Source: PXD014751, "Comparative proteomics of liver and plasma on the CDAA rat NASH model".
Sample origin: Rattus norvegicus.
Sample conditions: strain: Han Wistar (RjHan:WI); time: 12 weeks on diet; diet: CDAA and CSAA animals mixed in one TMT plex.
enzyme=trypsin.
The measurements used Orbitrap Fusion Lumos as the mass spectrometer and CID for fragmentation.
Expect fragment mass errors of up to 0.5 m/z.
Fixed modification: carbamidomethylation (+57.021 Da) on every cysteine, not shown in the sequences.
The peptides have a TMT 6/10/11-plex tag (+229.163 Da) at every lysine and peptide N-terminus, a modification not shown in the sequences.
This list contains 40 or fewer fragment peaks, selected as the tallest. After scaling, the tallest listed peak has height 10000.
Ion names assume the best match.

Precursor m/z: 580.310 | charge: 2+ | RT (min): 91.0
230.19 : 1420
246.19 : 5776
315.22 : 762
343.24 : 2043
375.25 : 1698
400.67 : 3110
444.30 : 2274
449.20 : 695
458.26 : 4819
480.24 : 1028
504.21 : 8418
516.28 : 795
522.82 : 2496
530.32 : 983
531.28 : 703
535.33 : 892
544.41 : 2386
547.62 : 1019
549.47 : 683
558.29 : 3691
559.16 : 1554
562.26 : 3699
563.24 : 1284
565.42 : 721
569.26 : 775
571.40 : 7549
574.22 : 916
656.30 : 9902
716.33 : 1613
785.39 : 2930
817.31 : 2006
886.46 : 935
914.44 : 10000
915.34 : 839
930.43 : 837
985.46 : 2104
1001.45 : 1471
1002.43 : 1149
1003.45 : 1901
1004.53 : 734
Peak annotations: y2+ (246.19) | y3+ (375.25) | y4+ (504.21) | y6+ (716.33) | y7+ (817.31) | b1+ (343.24) | b2+ (444.30) | b4+ (656.30) | b5+ (785.39) | b6+ (914.44) | b7+ (985.46) | a1+ (315.22) | a6+ (886.46) | p-H2O++ (571.40) | b6+ isotope (915.34)
Top hit: LTPDEEAR
Confidence: 99%
Also possible: none found
Modifications: only the fixed ones
Molecular formula: C46[13C]4H83N12[15N]O18
Monoisotopic mass: 1158.6084 Da
Observed mass: 1158.605 Da
Cleavage: one end was not made by the enzyme
Residues whose order the peaks leave open: P3-D4